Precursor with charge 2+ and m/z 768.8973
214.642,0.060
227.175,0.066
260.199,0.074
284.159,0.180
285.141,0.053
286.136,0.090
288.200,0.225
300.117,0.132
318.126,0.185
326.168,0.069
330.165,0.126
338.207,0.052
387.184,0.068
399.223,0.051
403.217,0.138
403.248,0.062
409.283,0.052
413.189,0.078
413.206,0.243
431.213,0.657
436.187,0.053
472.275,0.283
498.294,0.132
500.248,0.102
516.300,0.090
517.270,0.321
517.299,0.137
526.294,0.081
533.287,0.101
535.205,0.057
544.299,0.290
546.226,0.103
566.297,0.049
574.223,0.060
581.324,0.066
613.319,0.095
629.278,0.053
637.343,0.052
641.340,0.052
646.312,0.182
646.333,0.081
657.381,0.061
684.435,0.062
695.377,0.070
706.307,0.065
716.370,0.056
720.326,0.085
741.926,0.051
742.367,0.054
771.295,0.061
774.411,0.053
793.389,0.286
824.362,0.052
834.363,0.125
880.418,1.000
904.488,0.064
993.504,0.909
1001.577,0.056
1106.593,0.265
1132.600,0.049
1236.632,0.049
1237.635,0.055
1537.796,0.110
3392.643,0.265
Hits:
  ITSEIISFENDIR, firm, 99%
Modified residues: none; Formula: C67H109N17O24; Calculated monoisotopic mass: 1535.7831 Da; Precursor mass error: -2.0 ppm; Bonds covered: 7 of 12; Organism: Schizosaccharomyces pombe; Neutral mass: 1535.780 Da
Matched peaks: y7 880.418 | y8 993.504 | b4 431.213 | y4 517.270 | b5 544.299 | y6 793.389 | y9 1106.593 | b4-H2O 413.206 | y2 288.200 | y5 646.312 | b3-H2O 284.159 | a4 403.217 | int SEI 330.165 | y4-NH3 500.248 | a5 516.300 | b5-H2O 526.294 | int II 227.175 | b6 657.381 | y5-NH3 629.278

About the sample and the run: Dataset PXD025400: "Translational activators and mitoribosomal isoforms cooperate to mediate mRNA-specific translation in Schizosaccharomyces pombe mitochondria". Source species: Schizosaccharomyces pombe 927. Recorded for this sample: material: mitochondria; extract: anti-cMyc immunoprecipitate. The peptides come from proteins digested with trypsin. The instrument used was timsTOF Pro.